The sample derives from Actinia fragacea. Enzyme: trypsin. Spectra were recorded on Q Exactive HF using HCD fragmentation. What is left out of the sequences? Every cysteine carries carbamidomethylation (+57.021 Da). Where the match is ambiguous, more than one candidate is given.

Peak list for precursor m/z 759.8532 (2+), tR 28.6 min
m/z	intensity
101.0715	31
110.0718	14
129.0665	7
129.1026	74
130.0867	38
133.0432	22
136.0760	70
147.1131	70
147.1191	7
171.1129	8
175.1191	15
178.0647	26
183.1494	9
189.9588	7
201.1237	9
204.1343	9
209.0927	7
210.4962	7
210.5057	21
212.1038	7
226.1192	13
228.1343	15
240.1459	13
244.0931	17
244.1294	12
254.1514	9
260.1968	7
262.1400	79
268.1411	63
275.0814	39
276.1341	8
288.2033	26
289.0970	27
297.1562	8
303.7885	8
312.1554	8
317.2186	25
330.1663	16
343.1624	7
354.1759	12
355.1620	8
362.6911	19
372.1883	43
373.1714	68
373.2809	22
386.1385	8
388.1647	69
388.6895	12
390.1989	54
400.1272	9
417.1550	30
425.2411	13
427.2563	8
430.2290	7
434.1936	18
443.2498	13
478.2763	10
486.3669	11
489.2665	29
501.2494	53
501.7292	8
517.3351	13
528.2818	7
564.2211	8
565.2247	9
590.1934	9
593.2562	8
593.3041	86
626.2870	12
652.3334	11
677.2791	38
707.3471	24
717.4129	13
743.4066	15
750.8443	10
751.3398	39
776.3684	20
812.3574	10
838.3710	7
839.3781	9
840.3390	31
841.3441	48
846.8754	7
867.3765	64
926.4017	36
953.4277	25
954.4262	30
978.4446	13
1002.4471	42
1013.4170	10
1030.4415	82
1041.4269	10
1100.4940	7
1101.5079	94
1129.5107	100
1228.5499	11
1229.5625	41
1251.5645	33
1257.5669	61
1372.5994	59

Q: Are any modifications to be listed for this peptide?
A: Yes, it carries cyclisation to pyroglutamate on the N-terminus.

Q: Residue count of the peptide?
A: It has 12 residues.

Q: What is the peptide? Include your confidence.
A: (-17.03)-QRPIDNCYVQDK (confident)

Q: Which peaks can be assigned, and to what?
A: y1 (147.1131), y2 (262.1400), y3 (390.1989), y4 (489.2665), y5 (652.3334), y6 (812.3574), y7 (926.4017), y8 (1041.4269), y10 (1251.5645), y10^2 (626.2870), b2 (268.1411), b4 (478.2763), b5 (593.3041), b6 (707.3471), b6^2 (354.1759), b7 (867.3765), b7^2 (434.1936), b8 (1030.4415), b9 (1129.5107), b10 (1257.5669), b11 (1372.5994), y1-H2O (129.1026), y1-NH3 (130.0867), y2-H2O (244.1294), y3-H2O (372.1883), y3-NH3 (373.1714), b8-NH3 (1013.4170), a2 (240.1459), a7 (839.3781), a8 (1002.4471), a9 (1101.5079), precursor-H2O^2 (750.8443), precursor-NH3^2 (751.3398), internal VQ (228.1343), internal QD (244.0931), internal NC (275.0814), internal IDN (343.1624), imm. Q (101.0715), imm. C(cam) (133.0432), imm. Y (136.0760)

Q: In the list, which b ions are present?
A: b2, b4, b5, b6, b7, b8, b9, b10 and b11.

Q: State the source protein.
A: Uncharacterized protein LOC116300603 (LOC116300603, A0A6P8ICM1, Actinia tenebrosa), residues 222 to 233.

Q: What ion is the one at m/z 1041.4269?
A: At m/z 1041.4269 the ion is y8, which denotes the last 8 residues (DNCYVQDK), charge 1+.

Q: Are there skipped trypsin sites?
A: No, none.